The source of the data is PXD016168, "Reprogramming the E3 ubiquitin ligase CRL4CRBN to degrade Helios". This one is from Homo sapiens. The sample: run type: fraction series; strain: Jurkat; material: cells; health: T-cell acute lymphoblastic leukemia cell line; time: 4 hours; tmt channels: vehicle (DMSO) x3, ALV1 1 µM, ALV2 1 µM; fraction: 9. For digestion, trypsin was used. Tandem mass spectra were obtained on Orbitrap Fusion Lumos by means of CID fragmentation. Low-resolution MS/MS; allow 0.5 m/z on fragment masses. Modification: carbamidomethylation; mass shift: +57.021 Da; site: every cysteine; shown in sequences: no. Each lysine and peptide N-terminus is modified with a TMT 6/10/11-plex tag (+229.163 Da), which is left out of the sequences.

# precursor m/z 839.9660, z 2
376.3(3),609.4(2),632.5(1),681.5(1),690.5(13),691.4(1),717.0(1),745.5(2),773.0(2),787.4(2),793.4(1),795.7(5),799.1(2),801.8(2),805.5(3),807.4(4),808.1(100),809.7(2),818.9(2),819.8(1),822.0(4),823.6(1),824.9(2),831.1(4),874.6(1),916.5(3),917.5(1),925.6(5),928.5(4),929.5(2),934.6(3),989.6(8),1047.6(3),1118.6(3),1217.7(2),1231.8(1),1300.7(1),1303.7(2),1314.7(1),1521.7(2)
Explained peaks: y1 = 376.3; b4 = 632.5; y3 = 690.5; y3 iso1 = 691.4; b5 = 745.5; y4-H2O = 787.4; y4 = 805.5; parent-H2O^2+ = 831.1; b6 = 874.6; y5-H2O = 916.5; y5 = 934.6; b7 = 989.6; y6 = 1047.6; y7 = 1118.6; b9 = 1303.7
Proposed sequence: AM[+15.9949]LAIEDWQK - 0.99
Modified residues: oxidation on M2; Formula: C70[13C]8H125N15[15N]2O21S; Bond coverage: 6 of 9; Measured neutral mass: 1677.917 Da